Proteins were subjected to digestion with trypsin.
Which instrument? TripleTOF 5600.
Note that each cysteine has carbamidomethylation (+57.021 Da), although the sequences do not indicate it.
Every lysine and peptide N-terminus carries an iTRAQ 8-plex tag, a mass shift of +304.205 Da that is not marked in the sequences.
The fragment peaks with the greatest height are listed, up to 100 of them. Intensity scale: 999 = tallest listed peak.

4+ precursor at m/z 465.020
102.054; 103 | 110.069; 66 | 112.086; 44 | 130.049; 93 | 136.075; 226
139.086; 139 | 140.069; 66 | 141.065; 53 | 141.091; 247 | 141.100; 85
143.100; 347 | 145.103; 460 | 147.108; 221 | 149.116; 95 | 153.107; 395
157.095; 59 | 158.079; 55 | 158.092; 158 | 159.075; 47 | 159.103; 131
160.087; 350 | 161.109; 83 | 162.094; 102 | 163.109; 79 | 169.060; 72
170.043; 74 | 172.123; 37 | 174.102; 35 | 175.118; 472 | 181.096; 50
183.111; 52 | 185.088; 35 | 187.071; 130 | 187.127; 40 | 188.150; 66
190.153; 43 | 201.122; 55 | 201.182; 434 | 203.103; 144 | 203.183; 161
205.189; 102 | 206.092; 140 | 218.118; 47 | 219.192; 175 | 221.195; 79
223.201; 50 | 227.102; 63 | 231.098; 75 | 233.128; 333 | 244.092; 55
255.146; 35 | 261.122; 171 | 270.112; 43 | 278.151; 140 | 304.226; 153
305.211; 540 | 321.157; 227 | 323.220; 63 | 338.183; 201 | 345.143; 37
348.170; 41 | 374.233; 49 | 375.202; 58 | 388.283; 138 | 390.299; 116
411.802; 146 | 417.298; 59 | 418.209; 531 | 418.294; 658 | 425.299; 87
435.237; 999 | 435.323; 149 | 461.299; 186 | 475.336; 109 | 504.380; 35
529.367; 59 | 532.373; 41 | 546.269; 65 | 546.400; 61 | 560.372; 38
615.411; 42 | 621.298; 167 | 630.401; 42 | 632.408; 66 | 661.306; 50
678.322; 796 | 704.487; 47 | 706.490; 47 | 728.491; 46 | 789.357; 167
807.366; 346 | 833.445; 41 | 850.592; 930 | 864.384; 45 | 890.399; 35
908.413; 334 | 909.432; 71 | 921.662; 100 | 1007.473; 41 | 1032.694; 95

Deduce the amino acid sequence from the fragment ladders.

The precursor is at m/z 465.020, its charge is 4+, and its neutral mass is 1856.051 Da.

Series: y; read from: C-terminus; start: water plus a proton (19.018):
y1 175.118: +156.100 = R
y2 338.183: +163.065 = Y
y3 435.237: +97.054 = P
y? 621.298: +186.061 = a gap (could be W, or A + D, or E + G, in either order)
y? 678.322: +57.024 = G
y? 807.366: +129.044 = E
y? 908.413: +101.047 = T
y? 1007.473: +99.060 = V
Going from the last y ion to the whole peptide (MH+): 849.59 = a gap (could be K(+304.21) + L/I, after taking off the terminal +304.21, in either order)

b-ion series, N-terminus onward, starting at 1.007 (a proton):
b1 418.294: +417.287 = L/I with the terminal +304.21
b2 850.592: +432.298 = K(+304.21)

Result: LKVTEG[186.061]PYR, incomplete where a mass is shown. Read L as L or I.

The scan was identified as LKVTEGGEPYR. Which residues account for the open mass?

GE weighs 186.064, for the gap of 186.061.
Its calculated mass is 1856.062 Da, and the precursor gives 1856.051.

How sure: 0.99
Explained peaks:
ion	m/z
y1 +R	175.118
y2 +Y	338.183
y3 +P	435.237
y3²⁺	218.118
y5 +GE	621.298
y6 +G	678.322
y7 +E	807.366
y8 +T	908.413
y9 +V	1007.473
b1 +L	418.294
b2 +K	850.592
b3²⁺ +V	475.336
y1-NH3	158.092
y2-NH3	321.157
y3-NH3	418.209
y4-H2O	546.269
y6-NH3	661.306
y7-H2O	789.357
y8-H2O	890.399
b4-H2O	1032.694
a1	390.299
a3	921.662
EG-CO internal	159.075
EG-H2O internal	169.060
VT-H2O internal	183.111
EG internal	187.071
VT internal	201.122
TE-CO internal	203.103
EP internal	227.102
TE internal	231.098
PY-CO internal	233.128
EGG internal	244.092
PY internal	261.122
KV-CO internal	504.380
KV internal	532.373
imm E	102.054
imm R-NH3	112.086
imm Y	136.075
whole tag	305.211